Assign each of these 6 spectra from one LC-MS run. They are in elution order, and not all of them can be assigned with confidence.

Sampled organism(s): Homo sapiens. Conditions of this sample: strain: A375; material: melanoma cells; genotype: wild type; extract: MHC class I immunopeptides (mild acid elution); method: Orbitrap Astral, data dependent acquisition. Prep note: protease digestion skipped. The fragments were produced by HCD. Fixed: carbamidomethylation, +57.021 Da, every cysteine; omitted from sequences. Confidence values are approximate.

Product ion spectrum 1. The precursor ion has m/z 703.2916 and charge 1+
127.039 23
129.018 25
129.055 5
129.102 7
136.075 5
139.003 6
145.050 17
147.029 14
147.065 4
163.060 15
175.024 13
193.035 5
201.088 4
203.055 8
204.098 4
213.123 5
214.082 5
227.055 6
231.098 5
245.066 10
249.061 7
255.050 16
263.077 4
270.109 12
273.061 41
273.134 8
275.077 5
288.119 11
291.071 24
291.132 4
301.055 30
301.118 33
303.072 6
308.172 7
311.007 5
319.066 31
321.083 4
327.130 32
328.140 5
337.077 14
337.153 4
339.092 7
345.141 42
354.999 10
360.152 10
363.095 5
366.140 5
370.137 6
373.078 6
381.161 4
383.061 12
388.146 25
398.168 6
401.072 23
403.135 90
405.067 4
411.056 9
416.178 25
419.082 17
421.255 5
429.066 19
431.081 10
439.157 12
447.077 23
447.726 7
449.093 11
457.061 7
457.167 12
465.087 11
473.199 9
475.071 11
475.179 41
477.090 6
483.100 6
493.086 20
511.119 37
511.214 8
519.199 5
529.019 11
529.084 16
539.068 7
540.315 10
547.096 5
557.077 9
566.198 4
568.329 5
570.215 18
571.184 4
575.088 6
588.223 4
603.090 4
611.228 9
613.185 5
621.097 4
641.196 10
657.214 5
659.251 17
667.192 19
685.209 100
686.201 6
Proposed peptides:
1. [Acetyl]-ASSGAGDP: more likely than not, 80%
2. ETGGNEP: less likely, 5%
Marked peaks for the first candidate: b2+ = 201.088; y2+ = 231.098; y3-H2O+ = 270.109; b3+ = 288.119; b4-H2O+ = 327.130; b4+ = 345.141; b5-H2O+ = 398.168; b5+ = 416.178; b6+ = 473.199; b7-H2O+ = 570.215; b7+ = 588.223

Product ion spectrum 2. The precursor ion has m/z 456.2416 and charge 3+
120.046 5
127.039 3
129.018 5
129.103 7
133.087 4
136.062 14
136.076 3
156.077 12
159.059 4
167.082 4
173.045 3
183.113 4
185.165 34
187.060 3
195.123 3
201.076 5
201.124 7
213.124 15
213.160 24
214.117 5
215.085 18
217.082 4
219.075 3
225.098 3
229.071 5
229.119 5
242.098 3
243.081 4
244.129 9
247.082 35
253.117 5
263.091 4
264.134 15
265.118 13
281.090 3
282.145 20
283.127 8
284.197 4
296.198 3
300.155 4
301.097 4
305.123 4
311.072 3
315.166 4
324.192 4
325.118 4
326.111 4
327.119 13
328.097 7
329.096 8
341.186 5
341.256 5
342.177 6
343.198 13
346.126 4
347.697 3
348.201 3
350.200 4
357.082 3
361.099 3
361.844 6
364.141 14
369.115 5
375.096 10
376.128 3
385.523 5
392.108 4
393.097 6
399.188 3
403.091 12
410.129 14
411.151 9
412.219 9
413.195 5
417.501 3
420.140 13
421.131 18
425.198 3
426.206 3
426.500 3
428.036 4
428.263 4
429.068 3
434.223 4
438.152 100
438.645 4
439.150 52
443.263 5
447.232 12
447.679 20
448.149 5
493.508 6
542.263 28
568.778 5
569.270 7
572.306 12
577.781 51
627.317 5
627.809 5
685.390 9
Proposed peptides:
1. LVAPDNGSSRTLH: highly likely, 90%
Modified residues: none; From protein: RELT-like protein 1 (RELL1, Q8IUW5); Species: Homo sapiens; Order taken from the database: P4-L12
Marked peaks: y1+ = 156.077; a2+ = 185.165; b2+ = 213.160; b3+ = 284.197; y6-NH3++ = 342.177; y10+++ = 361.844; y11+++ = 385.523; y10++ = 542.263; y11-H2O++ = 568.778; y11-NH3++ = 569.270; y11++ = 577.781; y12++ = 627.317

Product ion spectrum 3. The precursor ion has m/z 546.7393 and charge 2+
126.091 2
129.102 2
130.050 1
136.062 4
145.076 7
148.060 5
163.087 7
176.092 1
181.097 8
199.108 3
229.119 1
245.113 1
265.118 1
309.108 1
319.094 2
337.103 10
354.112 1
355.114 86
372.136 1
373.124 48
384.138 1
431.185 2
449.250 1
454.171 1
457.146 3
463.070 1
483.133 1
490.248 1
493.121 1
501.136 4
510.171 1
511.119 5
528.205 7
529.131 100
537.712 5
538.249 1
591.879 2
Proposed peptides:
1. TDEEQATGLE: about even, 60%
Marked peaks: y1-H2O+ = 130.050; y1+ = 148.060; y5+ = 490.248

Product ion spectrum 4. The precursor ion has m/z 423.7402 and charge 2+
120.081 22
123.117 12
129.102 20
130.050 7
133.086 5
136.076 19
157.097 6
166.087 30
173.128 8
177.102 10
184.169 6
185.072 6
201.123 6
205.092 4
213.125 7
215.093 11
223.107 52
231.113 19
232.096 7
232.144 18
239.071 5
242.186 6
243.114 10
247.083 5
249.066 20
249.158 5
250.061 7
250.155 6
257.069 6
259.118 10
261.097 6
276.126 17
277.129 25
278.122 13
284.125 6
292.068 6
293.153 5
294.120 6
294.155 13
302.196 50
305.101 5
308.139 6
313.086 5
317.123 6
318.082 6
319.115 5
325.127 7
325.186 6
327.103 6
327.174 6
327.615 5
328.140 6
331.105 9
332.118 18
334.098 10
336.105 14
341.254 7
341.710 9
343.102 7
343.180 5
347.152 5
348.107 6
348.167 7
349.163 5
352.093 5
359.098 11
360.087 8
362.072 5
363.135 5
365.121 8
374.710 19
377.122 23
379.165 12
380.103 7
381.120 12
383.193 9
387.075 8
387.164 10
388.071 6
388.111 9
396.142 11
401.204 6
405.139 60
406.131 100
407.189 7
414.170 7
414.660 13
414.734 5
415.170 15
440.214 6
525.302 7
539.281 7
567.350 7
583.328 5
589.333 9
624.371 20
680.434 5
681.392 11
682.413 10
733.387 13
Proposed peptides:
1. IKDPAVGF: highly likely, 90%
Modified residues: none; From protein: Lysosomal acid glucosylceramidase (GBA1, P04062); Species: Homo sapiens; Order taken from the database: D3-A5
Marked peaks: immonium F = 120.081; y1+ = 166.087; y2+ = 223.107; b2+ = 242.186; prec-H2O++ = 414.734; b5+ = 525.302; b6+ = 624.371; b7+ = 681.392; y7+ = 733.387
Probable co-eluting peptide: KVIPELNGKLTG, charge 3, m/z 423.59; its peaks: b3+ = 341.254; b5+ = 567.350; y6+ = 589.333; b6+ = 680.434

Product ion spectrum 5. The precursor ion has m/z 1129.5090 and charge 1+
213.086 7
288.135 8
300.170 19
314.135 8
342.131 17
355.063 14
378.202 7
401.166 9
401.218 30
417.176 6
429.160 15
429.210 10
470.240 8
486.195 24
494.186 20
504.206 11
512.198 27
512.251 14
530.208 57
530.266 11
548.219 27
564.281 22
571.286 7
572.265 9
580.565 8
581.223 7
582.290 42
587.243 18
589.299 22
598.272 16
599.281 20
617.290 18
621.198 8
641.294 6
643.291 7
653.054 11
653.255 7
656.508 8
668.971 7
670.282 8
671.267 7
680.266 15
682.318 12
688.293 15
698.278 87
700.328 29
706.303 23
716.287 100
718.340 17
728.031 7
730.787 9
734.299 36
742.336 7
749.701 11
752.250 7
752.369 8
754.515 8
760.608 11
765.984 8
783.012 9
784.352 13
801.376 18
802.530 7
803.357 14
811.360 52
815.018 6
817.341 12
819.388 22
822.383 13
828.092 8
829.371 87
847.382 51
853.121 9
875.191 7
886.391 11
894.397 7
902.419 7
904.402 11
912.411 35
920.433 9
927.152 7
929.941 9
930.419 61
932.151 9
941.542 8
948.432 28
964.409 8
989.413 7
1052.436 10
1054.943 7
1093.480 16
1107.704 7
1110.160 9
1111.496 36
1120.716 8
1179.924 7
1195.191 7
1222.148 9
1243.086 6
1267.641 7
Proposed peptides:
1. ETESTWLTY: almost certain, 99%
Modified residues: none; From protein: Brain and acute leukemia cytoplasmic protein (BAALC, Q8WXS3); Species: Homo sapiens; Order taken from the database: E1-T5
Marked peaks: y3-H2O+ = 378.202; TWL internal = 401.218; b4-H2O+ = 429.160; ESTW internal = 504.206; b5-H2O+ = 530.208; b5+ = 548.219; y4-H2O+ = 564.281; y4+ = 582.290; a6+ = 706.303; b6-H2O+ = 716.287; b6+ = 734.299; a7+ = 819.388; b7-H2O+ = 829.371; b7+ = 847.382; a8+ = 920.433; b8-H2O+ = 930.419; b8+ = 948.432; prec-H2O+ = 1111.496

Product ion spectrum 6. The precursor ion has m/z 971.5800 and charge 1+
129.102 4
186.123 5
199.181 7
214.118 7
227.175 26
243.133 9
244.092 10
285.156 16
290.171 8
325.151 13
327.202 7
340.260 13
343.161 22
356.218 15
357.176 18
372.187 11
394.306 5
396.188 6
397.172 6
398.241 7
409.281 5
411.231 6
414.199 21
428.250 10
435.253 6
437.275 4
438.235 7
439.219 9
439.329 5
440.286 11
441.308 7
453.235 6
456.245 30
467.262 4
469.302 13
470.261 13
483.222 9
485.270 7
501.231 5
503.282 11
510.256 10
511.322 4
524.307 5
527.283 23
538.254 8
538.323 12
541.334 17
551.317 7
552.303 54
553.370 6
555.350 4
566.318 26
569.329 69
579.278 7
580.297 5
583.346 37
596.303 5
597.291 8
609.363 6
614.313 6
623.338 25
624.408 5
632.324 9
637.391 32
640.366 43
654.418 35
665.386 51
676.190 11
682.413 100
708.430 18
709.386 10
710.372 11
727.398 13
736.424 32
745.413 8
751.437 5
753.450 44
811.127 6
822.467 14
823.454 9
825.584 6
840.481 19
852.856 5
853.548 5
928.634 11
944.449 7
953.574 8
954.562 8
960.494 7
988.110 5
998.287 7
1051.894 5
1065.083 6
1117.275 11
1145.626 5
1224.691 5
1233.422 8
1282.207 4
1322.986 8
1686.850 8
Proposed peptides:
1. LLIENVASL: almost certain, 99%
Modified residues: none; From protein: Glutathione peroxidase 1 (GPX1, P07203); Species: Homo sapiens; Order taken from the database: none
Marked peaks: a2+ = 199.181; b2+ = 227.175; NVA internal = 285.156; y3+ = 290.171; ENV-H2O internal = 325.151; b3+ = 340.260; ENV internal = 343.161; LIE internal = 356.218; IEN internal = 357.176; NVAS internal = 372.187; ENVA internal = 414.199; a4+ = 441.308; IENV internal = 456.245; b4+ = 469.302; LIEN internal = 470.261; y5-H2O+ = 485.270; y5+ = 503.282; a5+ = 555.350; b5-NH3+ = 566.318; b5+ = 583.346; y6-H2O+ = 614.313; y6+ = 632.324; a6+ = 654.418; b6-NH3+ = 665.386; b6+ = 682.413; y7-H2O+ = 727.398; b7-NH3+ = 736.424; y7+ = 745.413; b7+ = 753.450; b8-H2O+ = 822.467; b8-NH3+ = 823.454; b8+ = 840.481; prec-H2O+ = 953.574